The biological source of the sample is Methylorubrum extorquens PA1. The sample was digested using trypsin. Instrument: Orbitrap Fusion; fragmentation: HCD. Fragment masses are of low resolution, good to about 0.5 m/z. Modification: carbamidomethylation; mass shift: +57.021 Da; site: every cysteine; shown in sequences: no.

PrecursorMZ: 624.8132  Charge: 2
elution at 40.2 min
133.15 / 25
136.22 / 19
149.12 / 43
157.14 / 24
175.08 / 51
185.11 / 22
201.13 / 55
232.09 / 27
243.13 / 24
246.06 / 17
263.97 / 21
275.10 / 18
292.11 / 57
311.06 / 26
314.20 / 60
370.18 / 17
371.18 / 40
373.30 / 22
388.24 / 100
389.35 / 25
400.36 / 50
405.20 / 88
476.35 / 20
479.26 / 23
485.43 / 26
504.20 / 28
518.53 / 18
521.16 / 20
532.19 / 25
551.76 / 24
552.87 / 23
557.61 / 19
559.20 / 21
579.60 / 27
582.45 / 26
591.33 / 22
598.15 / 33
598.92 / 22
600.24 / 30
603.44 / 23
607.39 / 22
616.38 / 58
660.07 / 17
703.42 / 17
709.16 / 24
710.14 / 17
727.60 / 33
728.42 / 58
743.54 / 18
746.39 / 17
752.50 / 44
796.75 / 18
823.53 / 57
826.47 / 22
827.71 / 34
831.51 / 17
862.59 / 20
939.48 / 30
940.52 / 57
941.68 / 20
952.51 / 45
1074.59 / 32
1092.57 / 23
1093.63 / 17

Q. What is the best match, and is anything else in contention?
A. MCLVEIDGRR
Confidence in the match: 99%

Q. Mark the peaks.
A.
y1: 175.08
y3: 388.24
y5: 616.38
y6^2+: 373.30
y8^2+: 479.26
b2: 292.11
b3: 405.20
b4: 504.20
b6: 746.39
b9: 1074.59
y1-18: 157.14
y3-18: 370.18
y7-18: 826.47
a4: 476.35
b6-18 or y6-17: 728.42
y3 isotope: 389.35

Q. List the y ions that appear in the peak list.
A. y1, y3, y5, y6 and y8.

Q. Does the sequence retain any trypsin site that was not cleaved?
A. The missed-cleavage count is 1, with no cut after R9.

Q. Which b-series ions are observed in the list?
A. b2, b3, b4, b6 and b9.

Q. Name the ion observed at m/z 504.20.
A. The ion b4 gives the peak at m/z 504.20; it corresponds to the first 4 residues (MCLV), charge 1+.